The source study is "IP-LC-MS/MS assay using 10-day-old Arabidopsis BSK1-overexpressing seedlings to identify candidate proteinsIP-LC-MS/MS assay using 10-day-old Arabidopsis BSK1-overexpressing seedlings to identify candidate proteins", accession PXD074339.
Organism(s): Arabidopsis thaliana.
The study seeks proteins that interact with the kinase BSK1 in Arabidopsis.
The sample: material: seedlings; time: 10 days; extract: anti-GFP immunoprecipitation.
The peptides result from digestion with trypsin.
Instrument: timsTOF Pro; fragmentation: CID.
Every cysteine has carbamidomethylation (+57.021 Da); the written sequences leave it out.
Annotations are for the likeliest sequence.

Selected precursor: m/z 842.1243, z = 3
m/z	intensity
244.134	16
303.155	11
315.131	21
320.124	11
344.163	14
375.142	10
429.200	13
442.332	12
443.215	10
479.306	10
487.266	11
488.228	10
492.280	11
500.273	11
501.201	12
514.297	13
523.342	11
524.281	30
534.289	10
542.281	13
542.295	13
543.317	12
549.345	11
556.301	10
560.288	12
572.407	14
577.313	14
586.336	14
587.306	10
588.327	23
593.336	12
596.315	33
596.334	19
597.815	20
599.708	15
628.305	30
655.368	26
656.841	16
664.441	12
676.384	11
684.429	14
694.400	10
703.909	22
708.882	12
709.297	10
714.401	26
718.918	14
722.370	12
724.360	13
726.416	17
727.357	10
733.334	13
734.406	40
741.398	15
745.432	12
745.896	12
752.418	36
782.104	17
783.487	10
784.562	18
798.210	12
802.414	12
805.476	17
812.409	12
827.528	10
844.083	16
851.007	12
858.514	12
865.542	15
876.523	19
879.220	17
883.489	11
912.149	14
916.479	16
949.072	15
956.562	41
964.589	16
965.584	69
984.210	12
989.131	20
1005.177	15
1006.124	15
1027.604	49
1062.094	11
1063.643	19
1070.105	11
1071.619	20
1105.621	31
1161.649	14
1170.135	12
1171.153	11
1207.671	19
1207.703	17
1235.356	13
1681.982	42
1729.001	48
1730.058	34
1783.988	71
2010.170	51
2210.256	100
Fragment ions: 596.315: y5; 752.418: y6 +R; 1063.643: y9 +VVL; 1207.671: y11 +SG; 1783.988: y16; 2010.170: y18 +LL; 1070.105: y19 2+ +E; 2210.256: y20 +A; 1105.621: y20 2+; 1170.135: y21 2+ +E; 315.131: b3 +NAE; 628.305: b6 +AEL; 741.398: b7 +L; 560.288: b10 2+ +SKY; 694.400: y13-H2O 2+; 883.489: y16-H2O 2+; 1161.649: y21-NH3 2+; 724.360: b7-NH3; 722.370: b14-H2O 2+; 244.134: int(SGV); 443.215: int(EAEL)
Candidate peptides:
1) NAEAELLSKYPTSGVVLRPGFIY | 99%
Modifications: none
Chemical formula: C117H182N28O34
Calculated monoisotopic mass: 2523.3373 Da
Intensity explained: 29%
Bonds covered: 11 of 22
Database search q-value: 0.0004
Measured neutral mass: 2523.351 Da
Termini: one end was not made by the enzyme